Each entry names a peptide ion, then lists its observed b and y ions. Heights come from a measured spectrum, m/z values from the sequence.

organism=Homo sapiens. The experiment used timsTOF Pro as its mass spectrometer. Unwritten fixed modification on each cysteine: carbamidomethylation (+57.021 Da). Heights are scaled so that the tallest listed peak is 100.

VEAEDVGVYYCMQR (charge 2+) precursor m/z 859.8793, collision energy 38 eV
429.198 37 b4
434.218 31 y3
544.225 47 b5
594.249 51 y4
643.293 61 b6
700.315 23 b7
757.312 92 y5
799.383 33 b8
920.375 67 y6
962.447 16 b9
1019.444 20 y7
1076.465 100 y8
1175.534 36 y9
1290.561 43 y10
1490.640 35 y12

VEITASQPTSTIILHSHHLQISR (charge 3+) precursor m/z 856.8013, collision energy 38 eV
229.118 66 b2
443.250 76 b4
503.294 24 y4
601.319 38 b6
616.378 47 y5
670.881 14 y11²⁺
729.378 26 b7
753.437 77 y6
777.947 61 y13²⁺
826.430 45 b8
871.987 59 y15²⁺
890.495 22 y7
920.513 100 y16²⁺
977.013 43 b18²⁺
977.528 35 y8
984.542 73 y17²⁺
1028.058 66 y18²⁺
1063.577 50 y19²⁺
1114.101 73 y20²⁺
1114.586 69 y9
1115.558 46 b11
1170.643 60 y21²⁺
1227.671 12 y10
1235.164 17 y22²⁺
1340.755 45 y11

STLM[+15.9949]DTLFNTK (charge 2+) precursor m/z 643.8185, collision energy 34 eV
362.203 70 y3
449.206 39 b4
509.272 67 y4
622.356 64 y5
723.404 46 y6
778.365 36 b7
838.430 27 y7
925.434 43 b8
985.466 100 y8
1098.550 59 y9

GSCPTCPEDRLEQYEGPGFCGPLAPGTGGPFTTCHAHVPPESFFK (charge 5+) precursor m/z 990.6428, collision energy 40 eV
503.192 63 b5
544.282 51 y9²⁺
663.223 100 b6
851.430 57 y7
950.498 94 y8
1017.420 95 b18²⁺
1087.510 71 y20²⁺
1087.557 33 y9
1090.954 99 b19²⁺
1136.036 63 y21²⁺
1170.970 27 b20²⁺
1199.480 98 b21²⁺
1304.549 83 b23²⁺
1340.067 80 b24²⁺
1402.573 44 b12

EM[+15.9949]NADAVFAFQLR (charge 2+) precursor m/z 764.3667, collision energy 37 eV
462.165 44 b4
563.330 38 y4
634.367 53 y5
747.298 19 b7
781.436 100 y6
880.504 25 y7
894.366 93 b8
951.541 57 y8
1066.568 95 y9
1251.648 48 y11

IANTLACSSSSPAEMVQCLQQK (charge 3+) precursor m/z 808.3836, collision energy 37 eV
400.219 59 b4
402.705 100 y6²⁺
513.303 83 b5
516.314 75 y4
584.340 51 b6
666.326 76 y11²⁺
676.345 37 y5
804.403 33 y6
840.390 42 y15²⁺
903.472 35 y7
1034.512 33 y8
1092.499 54 b11
1163.555 65 y9
1260.589 33 b13

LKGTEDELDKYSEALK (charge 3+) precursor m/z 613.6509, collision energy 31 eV
242.186 55 b2
331.234 28 y3
460.277 47 y4
529.298 41 b5
533.793 64 y9²⁺
547.309 76 y5
598.314 100 y10²⁺
644.325 23 b6
655.827 30 y11²⁺
710.372 52 y6
720.349 58 y12²⁺
773.368 45 b7
790.378 48 b14²⁺
799.383 53 y14²⁺
838.467 34 y7
846.920 63 b15²⁺
863.431 63 y15²⁺
886.452 29 b8
953.494 31 y8
1066.578 28 y9
1195.620 44 y10

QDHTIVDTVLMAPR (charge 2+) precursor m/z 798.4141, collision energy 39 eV
343.209 72 y3
381.152 73 b3
474.249 67 y4
482.199 43 b4
587.333 70 y5
595.283 47 b5
686.402 85 y6
787.449 44 y7
902.476 86 y8
1001.545 67 y9
1009.495 42 b9
1114.629 7 y10
1122.579 27 b10
1215.677 100 y11

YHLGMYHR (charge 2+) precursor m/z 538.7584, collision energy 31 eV
301.130 37 b2
414.214 49 b3
475.241 40 y3
602.276 34 b5
606.282 30 y4
663.303 100 y5
765.339 16 b6
776.387 95 y6
913.446 32 y7

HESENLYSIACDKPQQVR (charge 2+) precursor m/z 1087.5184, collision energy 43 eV
597.226 67 b5
627.357 73 y5
755.452 51 y6
870.479 100 y7
1030.510 60 y8
1073.490 80 b9
1419.584 20 b12